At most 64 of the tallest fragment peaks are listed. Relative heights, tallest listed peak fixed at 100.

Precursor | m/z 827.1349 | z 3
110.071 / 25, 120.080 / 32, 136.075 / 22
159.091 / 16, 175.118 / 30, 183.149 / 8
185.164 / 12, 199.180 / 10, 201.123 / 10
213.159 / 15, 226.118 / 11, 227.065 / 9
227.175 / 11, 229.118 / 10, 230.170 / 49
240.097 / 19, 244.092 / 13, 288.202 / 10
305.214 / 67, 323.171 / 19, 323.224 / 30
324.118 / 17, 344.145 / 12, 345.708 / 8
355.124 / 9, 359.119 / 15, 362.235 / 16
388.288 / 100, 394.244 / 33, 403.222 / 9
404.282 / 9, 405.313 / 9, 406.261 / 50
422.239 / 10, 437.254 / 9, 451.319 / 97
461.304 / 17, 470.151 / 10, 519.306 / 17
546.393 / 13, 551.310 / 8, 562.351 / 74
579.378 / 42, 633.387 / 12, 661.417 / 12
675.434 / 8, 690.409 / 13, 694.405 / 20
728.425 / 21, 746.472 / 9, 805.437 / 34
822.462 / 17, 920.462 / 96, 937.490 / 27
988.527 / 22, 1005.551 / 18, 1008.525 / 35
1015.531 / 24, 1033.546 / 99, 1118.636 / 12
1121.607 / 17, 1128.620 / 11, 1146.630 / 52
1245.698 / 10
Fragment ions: y1 at 451.319 | y2 at 579.378 | y3 at 694.405 | y4 at 822.462 | y5 at 937.490 | y6 at 1008.525 | y7 at 1121.607 | b2 at 562.351 | b3 at 690.409 | b3^2+ at 345.708 | b4 at 805.437 | b4^2+ at 403.222 | b5 at 920.462 | b6 at 1033.546 | b7 at 1146.630 | b8 at 1245.698 | b6-18 at 1015.531 | b7-18 at 1128.620 | a1 at 405.313 | a6 at 1005.551 | a7 at 1118.636 | int LV-28 at 185.164 | int LL-28 at 199.180 | int DL-28 at 201.123 | int LV at 213.159 | int LL at 227.175 | int DL at 229.118 | int QD at 244.092 | int DDL at 344.145 | int QDD at 359.119 | whole tag at 305.214
Proposed sequence: K(tmtpro)EQDDLLVLLADQDQK(tmtpro)
Conf.: 0.99
Chemical formula: C96[13C]14H185N23[15N]4O36
Monoisotopic mass: 2478.3827 Da
Explained intensity: 57%
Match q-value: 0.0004
Taxon: Mus musculus
Neutral mass: 2478.383 Da

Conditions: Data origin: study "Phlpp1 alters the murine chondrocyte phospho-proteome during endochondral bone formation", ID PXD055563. In terms of species, the sample is from Mus musculus. The sample was digested using trypsin. Mass spectrometer: Orbitrap Fusion Lumos.